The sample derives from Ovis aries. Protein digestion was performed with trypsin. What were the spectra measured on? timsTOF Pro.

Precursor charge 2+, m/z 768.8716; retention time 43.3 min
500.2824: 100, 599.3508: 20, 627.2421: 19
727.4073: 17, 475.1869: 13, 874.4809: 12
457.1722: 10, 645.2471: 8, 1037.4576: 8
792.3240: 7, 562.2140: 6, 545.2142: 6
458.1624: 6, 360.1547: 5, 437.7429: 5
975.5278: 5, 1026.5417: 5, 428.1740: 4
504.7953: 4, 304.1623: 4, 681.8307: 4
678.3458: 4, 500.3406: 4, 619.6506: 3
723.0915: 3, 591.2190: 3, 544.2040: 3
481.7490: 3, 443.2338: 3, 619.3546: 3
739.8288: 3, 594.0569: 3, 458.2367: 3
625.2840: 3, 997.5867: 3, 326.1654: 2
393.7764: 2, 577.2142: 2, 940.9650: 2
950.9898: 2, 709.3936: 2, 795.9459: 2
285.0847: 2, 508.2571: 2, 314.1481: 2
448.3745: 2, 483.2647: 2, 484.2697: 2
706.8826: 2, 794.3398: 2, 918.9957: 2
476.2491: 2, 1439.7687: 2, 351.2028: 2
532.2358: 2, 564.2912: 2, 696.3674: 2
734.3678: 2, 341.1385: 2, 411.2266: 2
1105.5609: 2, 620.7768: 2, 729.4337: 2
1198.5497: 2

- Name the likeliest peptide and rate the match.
  [Gln->pyro-Glu]-QFTDSTFQVPVER (prob. 0.99)

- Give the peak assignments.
  y2 +ER 304.1623; y4 +PV 500.2824; y5 +V 599.3508; y6 +Q 727.4073; y7 +F 874.4809; y7²⁺ 437.7429; y8 +T 975.5278; b3 +[Gln->pyro-Glu]-QFT 360.1547; b4 +D 475.1869; b5 +S 562.2140; b9 1037.4576; y6-H2O 709.3936; b4-H2O 457.1722; b4-NH3 458.1624; b5-H2O 544.2040; b6-H2O 645.2471; b7-H2O 792.3240; int(TFQV) 476.2491